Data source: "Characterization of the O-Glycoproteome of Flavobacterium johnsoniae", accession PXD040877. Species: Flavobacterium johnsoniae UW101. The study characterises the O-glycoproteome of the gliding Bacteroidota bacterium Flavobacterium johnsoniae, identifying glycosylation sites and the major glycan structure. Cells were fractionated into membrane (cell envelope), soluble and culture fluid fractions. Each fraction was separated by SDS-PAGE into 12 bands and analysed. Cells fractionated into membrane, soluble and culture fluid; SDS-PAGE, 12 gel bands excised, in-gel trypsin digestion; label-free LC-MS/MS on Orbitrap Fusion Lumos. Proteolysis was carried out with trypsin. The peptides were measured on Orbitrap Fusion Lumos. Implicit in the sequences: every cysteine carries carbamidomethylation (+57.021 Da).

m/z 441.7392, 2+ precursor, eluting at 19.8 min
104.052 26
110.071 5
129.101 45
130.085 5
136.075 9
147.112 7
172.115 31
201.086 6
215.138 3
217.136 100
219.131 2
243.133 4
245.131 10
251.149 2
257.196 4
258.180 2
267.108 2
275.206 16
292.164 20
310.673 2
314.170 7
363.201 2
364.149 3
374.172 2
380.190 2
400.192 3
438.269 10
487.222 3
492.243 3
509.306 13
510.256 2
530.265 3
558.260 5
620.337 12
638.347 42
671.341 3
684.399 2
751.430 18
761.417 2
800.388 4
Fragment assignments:
  104.052 imm(M)
  129.101 y1-H2O
  130.085 y1-NH3
  136.075 imm(Y)
  147.112 y1
  201.086 internal EA
  215.138 internal IE-CO
  217.136 a2
  243.133 internal IE
  245.131 b2
  257.196 y2-H2O
  258.180 y2-NH3
  275.206 y2
  292.164 internal YK
  310.673 y5-H2O++
  314.170 internal IEA
  363.201 internal AYK
  364.149 internal EAY
  374.172 b3
  438.269 y3
  492.243 internal EAYK
  509.306 y4
  620.337 y5-H2O
  638.347 y5
  751.430 y6
Proposed sequence: MIEAYKK (0.99)
PTMs: none; Chemical formula: C40H67N9O11S; Theoretical neutral mass: 881.4681 Da; Precursor mass error: -4.8 ppm; Backbone bonds with an ion: 6 of 6; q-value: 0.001; Protein match: DUF2314 domain-containing protein (Fjoh_4681, A5FAU7); Precursor neutral mass: 881.464 Da; Order taken from the database: none